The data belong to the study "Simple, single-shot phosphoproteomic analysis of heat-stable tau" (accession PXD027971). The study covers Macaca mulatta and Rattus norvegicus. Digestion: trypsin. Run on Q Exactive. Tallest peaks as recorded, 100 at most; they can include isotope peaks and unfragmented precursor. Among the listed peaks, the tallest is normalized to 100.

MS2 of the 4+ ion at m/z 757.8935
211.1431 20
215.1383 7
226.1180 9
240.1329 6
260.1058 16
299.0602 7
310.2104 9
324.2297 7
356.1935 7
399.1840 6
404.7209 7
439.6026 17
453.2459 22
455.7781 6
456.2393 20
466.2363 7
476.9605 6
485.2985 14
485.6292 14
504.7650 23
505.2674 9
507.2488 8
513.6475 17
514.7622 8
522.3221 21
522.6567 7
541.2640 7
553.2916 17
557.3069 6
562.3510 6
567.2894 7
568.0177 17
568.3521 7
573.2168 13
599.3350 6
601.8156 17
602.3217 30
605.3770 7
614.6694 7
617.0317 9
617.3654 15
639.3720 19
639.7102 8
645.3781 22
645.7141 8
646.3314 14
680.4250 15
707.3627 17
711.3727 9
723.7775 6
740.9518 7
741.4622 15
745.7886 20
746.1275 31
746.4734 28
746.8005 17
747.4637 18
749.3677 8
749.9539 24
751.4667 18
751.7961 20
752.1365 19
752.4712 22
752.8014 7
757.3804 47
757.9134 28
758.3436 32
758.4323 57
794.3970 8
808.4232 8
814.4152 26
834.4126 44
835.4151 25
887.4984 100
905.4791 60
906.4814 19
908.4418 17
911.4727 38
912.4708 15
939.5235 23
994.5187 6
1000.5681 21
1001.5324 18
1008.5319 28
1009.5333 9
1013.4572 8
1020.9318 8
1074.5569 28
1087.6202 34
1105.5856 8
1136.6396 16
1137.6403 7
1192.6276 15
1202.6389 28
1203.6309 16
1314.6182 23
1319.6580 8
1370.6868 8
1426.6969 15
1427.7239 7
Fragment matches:
- y6, 646.3314
- y8, 814.4152
- y9, 911.4727
- y9^2, 456.2393
- y10, 1008.5319
- y10^2, 504.7650
- y11, 1105.5856
- y11^2, 553.2916
- y12, 1202.6389
- y12^2, 601.8156
- b9, 834.4126
- b15, 1426.6969
- int(PPAPPP), 557.3069
- y10^2 13C, 505.2674
- b9 13C, 835.4151
- y9 13C, 912.4708
- y10 13C, 1009.5333
Shortlist:
1) GPYPPGPPAPPPPFGPGFVPPPPPAPYGPGR	0.90
Modifications: none | Chemical formula: C150H206N34O34 | Precursor error: +0.4 ppm | Share of listed intensity explained: 20% | Bonds covered: 8 of 30 | Species: Macaca mulatta | Measured neutral mass: 3027.545 Da